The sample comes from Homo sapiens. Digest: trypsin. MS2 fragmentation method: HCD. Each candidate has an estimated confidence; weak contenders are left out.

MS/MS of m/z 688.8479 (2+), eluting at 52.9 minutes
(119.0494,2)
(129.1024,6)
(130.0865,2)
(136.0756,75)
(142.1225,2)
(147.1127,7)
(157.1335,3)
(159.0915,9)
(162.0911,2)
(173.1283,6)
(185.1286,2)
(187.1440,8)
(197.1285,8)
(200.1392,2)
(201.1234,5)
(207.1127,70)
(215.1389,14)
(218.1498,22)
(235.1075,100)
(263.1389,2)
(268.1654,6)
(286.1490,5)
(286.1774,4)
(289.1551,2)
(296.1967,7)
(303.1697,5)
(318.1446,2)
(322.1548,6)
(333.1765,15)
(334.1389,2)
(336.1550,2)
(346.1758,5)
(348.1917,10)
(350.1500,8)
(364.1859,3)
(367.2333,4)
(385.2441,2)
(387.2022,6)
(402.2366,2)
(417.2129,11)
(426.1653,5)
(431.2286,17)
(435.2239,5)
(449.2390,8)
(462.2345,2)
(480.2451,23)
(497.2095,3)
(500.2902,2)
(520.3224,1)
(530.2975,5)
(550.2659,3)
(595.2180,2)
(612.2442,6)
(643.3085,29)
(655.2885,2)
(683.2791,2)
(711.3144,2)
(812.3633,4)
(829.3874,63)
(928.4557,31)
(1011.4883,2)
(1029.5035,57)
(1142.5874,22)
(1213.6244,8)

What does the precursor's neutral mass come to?
The m/z less the proton mass (1.00728), all multiplied by 2, is 1375.681 Da.

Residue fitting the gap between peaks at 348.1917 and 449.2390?
Gap of 101.0473 observed, consistent with residue mass 101.0477 for threonine (T).

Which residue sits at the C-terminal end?
Lysine, written K.

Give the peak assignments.
129.1024	y1-H2O
130.0865	y1-NH3
136.0756	Imm-Y
147.1127	y1
157.1335	int AI-CO
159.0915	Imm-W
185.1286	int AI
187.1440	int IT-CO
197.1285	int IT-H2O
200.1392	y2-H2O
201.1234	y2-NH3
207.1127	a2
215.1389	int IT
218.1498	y2
235.1075	b2
268.1654	int AIT-H2O
286.1774	int AIT
322.1548	y5++
333.1765	y3
334.1389	int FDA
348.1917	b3
350.1500	int WY
385.2441	int AITV
387.2022	int TVW
426.1653	int YFD
431.2286	b4-H2O
449.2390	b4
462.2345	y4-H2O
480.2451	y4
500.2902	int ITVW
530.2975	b5-H2O
550.2659	int TVWY
612.2442	int WYFD
643.3085	y5
812.3633	y6-NH3
829.3874	y6
928.4557	y7
1011.4883	y8-H2O
1029.5035	y8
1142.5874	y9
1213.6244	y10

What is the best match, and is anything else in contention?
YAITVWYFDAK
P(correct): 99%

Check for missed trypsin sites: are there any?
None present.

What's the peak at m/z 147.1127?
The ion y1 gives the peak at m/z 147.1127; it corresponds to the last residue (K), charge 1+.

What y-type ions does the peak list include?
y1, y2, y3, y4, y5, y6, y7, y8, y9 and y10.